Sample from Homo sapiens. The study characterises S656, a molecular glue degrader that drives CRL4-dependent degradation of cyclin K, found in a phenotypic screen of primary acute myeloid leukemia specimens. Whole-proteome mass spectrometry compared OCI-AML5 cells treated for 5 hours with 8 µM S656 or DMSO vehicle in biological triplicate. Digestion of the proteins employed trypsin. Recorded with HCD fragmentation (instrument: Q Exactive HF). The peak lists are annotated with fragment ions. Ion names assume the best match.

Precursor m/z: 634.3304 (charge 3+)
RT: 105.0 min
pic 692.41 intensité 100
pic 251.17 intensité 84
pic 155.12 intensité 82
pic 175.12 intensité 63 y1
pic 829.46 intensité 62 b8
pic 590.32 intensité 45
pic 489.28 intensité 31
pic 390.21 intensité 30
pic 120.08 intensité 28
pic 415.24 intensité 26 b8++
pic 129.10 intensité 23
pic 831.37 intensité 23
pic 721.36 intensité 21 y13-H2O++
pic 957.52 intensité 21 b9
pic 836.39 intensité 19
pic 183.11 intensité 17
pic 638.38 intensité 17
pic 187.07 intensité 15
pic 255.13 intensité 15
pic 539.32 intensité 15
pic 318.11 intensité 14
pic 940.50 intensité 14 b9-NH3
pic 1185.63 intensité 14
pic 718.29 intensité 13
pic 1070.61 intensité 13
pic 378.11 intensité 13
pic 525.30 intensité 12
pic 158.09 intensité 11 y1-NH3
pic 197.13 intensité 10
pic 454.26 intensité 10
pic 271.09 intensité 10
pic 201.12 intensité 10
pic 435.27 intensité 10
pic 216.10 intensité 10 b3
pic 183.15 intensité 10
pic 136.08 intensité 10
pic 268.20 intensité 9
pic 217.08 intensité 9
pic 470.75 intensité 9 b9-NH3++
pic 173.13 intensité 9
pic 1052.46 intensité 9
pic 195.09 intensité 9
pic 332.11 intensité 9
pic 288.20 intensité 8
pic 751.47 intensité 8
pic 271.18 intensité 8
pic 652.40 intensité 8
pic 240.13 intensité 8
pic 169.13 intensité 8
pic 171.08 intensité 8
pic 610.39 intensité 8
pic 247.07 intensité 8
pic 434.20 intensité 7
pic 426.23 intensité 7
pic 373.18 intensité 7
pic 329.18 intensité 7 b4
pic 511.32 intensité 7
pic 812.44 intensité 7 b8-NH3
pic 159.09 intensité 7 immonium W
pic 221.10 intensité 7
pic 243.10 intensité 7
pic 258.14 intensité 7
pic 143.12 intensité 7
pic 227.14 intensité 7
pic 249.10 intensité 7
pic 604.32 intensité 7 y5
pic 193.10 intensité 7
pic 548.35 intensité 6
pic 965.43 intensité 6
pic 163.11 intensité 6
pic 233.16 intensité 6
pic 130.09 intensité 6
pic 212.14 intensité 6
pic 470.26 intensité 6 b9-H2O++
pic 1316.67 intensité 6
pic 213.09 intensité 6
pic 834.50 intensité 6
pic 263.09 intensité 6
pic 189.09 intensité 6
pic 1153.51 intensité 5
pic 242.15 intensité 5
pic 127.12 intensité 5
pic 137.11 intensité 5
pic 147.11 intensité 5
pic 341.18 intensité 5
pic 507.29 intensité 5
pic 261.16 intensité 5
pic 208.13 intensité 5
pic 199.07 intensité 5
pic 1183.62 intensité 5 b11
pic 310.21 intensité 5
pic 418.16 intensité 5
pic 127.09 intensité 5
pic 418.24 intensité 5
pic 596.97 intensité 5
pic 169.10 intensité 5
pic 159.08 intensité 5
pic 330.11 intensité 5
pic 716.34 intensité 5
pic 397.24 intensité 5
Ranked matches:
#1 GASLLC(cam)VKQPEGGVGWSR 0.90
Modifications: carbamidomethylation on C6; Precursor error: +3.6 ppm; Matched intensity: 21%; Backbone bonds with an ion: 7 of 17; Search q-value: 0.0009; Source protein: Endosialin (CD248, Q9HCU0); Residues: 208-225; Precursor neutral mass: 1899.969 Da